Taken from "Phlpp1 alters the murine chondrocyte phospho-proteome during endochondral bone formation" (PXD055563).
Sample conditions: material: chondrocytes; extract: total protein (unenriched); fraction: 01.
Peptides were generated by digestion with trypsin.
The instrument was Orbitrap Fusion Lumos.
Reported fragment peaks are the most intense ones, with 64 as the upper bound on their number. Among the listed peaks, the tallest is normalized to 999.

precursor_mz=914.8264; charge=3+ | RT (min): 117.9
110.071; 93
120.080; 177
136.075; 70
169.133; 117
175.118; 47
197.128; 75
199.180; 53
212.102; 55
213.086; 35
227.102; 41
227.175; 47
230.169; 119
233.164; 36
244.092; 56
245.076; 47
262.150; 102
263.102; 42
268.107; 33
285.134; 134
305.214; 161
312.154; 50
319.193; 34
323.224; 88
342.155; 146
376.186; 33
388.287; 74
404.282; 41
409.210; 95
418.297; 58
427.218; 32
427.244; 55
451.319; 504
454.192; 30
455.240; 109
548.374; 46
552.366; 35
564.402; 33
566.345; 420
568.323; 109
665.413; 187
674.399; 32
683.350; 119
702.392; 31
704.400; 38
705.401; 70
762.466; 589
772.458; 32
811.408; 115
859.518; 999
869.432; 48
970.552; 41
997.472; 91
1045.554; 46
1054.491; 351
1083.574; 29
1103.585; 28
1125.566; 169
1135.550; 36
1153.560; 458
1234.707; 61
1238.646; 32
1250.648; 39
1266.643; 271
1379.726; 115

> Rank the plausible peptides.
FHGILDQGEGVLIIFDEPPVDK(tmtpro) (0.99)

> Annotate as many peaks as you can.
451.319 y1 +K(tmtpro) | 566.345 y2 +D | 665.413 y3 +V | 762.466 y4 +P | 859.518 y5 +P | 1103.585 y7 +DE | 1250.648 y8 +F | 285.134 b2 +FH | 342.155 b3 +G | 455.240 b4 +I | 568.323 b5 +L | 683.350 b6 +D | 811.408 b7 +Q | 997.472 b9 +GE | 1054.491 b10 +G | 1153.560 b11 +V | 1266.643 b12 +L | 1379.726 b13 +I | 970.552 y6-H2O | 1135.550 b11-H2O | 427.244 a4 | 1125.566 a11 | 1238.646 a12 | 169.133 internal PV-CO | 197.128 internal PV | 199.180 internal IL-CO | 227.102 internal EP | 227.175 internal IL | 244.092 internal DQ | 245.076 internal DE | 263.102 internal FD | 312.154 internal PVD | 376.186 internal IFD | 409.210 internal PPVD | 110.071 H immonium | 120.080 F immonium | 305.214 whole tag

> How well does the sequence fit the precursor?
From the calculated m/z, 914.8273, an error of -1.0 ppm follows.

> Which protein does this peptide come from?
26S proteasome non-ATPase regulatory subunit 11 (Psmd11, Q8BG32), residues 374 to 395.

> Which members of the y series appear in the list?
y1, y2, y3, y4, y5, y7 and y8.

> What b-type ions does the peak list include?
b2, b3, b4, b5, b6, b7, b9, b10, b11, b12 and b13.